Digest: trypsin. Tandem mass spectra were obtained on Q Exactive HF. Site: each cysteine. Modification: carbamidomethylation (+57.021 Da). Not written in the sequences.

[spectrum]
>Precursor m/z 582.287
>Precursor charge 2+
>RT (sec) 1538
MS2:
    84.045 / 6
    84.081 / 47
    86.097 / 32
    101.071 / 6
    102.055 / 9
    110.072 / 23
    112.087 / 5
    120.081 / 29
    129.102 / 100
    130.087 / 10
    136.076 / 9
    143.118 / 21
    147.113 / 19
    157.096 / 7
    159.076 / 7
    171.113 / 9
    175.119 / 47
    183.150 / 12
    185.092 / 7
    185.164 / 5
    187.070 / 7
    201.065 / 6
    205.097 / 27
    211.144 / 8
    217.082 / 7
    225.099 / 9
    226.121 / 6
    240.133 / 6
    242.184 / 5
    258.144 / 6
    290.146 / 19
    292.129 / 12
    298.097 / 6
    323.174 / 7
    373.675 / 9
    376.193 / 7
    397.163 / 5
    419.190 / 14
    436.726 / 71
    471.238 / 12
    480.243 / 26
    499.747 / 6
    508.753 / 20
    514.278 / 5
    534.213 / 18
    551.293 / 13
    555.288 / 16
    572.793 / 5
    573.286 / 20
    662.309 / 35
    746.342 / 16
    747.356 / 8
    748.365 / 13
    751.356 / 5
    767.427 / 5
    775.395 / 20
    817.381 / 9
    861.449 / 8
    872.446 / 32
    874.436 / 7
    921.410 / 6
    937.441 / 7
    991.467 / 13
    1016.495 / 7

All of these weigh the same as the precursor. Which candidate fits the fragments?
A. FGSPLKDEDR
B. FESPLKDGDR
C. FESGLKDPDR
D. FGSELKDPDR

A, namely FGSPLKDEDR.

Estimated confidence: very high
Marked peaks:
- immonium E-H2O, 84.045
- immonium K-NH3, 84.081
- immonium L/I, 86.097
- immonium E, 102.055
- immonium R-NH3, 112.087
- immonium F, 120.081
- SP-CO internal, 157.096
- y1, 175.119
- PL-CO internal, 183.150
- SP internal, 185.092
- b2, 205.097
- PL internal, 211.144
- LK internal, 242.184
- y2, 290.146
- b3, 292.129
- y3, 419.190
- y7++, 436.726
- y8-H2O++, 471.238
- y8++, 480.243
- y9-H2O++, 499.747
- y9++, 508.753
- y4, 534.213
- p-H2O++, 573.286
- y5, 662.309
- y6, 775.395
- y7, 872.446
- b8, 874.436
- y9, 1016.495